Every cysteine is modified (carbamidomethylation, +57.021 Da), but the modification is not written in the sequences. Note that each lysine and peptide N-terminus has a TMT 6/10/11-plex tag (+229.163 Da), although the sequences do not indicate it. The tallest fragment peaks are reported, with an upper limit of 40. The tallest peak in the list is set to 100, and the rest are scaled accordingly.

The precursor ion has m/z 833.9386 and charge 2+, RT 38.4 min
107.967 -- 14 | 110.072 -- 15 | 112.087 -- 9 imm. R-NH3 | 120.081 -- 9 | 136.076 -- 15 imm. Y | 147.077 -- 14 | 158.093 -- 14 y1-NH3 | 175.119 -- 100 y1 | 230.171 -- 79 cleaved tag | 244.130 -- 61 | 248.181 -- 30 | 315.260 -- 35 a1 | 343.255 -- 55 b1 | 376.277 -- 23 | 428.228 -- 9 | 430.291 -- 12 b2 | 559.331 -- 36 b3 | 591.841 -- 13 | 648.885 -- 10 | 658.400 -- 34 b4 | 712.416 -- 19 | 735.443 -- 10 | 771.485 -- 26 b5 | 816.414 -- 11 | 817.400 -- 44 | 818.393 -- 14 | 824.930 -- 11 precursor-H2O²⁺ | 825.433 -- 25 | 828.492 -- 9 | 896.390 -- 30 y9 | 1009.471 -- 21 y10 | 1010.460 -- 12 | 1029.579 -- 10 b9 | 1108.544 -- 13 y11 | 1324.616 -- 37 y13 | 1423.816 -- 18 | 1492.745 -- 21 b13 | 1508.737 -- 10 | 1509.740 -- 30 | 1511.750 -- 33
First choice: ISEVLGGSGYNADR
Match probability: 99%
Error: +6.1 ppm
Bonds covered: 7 of 13
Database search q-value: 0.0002
Observed mass: 1665.863 Da
Residues whose order the peaks leave open: G6-G9, Y10-D13

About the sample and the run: The material is from Rattus norvegicus. The sample: material: adenohypophysis; multiplexed conditions: negative control and GnRH (gonadorelin) treated. Digestion: trypsin. The mass spectrometer used was Q Exactive HF, with HCD as the fragmentation method.